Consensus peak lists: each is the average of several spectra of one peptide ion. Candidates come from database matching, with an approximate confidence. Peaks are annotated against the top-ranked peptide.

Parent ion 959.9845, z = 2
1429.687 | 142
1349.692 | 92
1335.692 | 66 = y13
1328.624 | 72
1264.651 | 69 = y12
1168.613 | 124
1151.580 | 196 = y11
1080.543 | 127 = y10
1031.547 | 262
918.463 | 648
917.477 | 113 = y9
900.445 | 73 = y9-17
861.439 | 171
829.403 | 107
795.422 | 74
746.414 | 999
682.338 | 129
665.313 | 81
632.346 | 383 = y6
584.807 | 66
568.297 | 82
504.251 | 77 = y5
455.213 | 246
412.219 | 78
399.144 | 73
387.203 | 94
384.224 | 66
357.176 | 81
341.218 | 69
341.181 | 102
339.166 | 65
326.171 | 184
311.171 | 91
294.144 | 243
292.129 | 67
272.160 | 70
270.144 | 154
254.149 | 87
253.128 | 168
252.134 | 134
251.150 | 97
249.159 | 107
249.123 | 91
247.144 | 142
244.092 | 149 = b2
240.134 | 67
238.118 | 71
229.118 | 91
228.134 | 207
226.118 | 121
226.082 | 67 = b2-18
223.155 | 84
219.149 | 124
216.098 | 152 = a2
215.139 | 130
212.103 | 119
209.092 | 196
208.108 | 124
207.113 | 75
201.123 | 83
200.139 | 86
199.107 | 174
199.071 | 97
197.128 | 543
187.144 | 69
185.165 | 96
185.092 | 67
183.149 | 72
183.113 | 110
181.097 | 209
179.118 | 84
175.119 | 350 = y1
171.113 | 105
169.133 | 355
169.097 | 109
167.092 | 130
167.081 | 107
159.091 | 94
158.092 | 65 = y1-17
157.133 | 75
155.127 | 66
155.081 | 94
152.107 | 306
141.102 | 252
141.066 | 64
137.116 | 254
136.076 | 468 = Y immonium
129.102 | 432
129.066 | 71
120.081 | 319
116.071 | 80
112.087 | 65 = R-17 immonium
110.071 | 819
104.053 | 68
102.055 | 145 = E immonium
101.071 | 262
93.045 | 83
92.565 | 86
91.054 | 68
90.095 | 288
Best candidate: NEPTAAALAYGLDKGTGNR - 90%
Formula: C81H131N25O29 | Share of listed intensity explained: 16% | Bonds covered: 9 of 18 | Order not fixed by the main ion series: N1-E2, P3-A6, G11-D13, G15-N18

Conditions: The sample was obtained from Escherichia coli. These are HCD spectra.